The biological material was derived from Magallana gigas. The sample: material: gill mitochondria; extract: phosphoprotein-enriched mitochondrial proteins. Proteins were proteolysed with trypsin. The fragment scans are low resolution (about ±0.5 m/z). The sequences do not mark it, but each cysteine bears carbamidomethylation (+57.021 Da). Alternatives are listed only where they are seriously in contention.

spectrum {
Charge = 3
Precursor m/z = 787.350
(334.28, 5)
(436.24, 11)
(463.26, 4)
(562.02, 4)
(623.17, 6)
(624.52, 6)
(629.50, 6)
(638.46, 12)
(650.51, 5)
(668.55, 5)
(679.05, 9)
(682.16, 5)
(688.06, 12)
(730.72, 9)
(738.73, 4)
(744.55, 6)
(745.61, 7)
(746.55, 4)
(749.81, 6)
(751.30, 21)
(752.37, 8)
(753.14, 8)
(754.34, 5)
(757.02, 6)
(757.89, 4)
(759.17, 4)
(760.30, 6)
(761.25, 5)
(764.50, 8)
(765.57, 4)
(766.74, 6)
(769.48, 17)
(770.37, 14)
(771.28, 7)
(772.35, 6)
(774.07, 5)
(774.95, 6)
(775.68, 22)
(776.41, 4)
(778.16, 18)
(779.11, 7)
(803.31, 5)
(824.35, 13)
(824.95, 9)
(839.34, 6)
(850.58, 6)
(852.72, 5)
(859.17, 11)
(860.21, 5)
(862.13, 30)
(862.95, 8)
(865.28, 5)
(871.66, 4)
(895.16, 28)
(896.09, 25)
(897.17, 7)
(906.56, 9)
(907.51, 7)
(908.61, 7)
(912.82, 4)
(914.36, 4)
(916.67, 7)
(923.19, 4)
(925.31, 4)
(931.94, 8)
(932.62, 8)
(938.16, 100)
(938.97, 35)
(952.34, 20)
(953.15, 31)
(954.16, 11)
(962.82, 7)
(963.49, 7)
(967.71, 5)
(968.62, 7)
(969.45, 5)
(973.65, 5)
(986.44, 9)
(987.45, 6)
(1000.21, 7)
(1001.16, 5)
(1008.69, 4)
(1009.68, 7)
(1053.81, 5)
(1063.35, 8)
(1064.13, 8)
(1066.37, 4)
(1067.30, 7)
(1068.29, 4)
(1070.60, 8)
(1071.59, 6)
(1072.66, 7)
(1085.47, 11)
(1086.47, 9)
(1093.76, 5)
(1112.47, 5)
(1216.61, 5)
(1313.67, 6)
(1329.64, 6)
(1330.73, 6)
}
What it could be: {"TDYDQYSIVYSCTNTLFNR": 0.90}
Mods: only the fixed ones
Theoretical neutral mass: 2359.0427 Da
Share of listed intensity explained: 13%
Neutral mass: 2359.028 Da
Ion assignments: y3 (436.24); b5 (623.17); y10^2+ (638.46); y5 (650.51); y11-18^2+ (679.05); y11^2+ (688.06); y6 (764.50); y6 M+1 (765.57); b15^2+ (906.56); b8 (986.44); b8 M+1 (987.45); b9 (1085.47); b9 M+1 (1086.47); y9 (1112.47)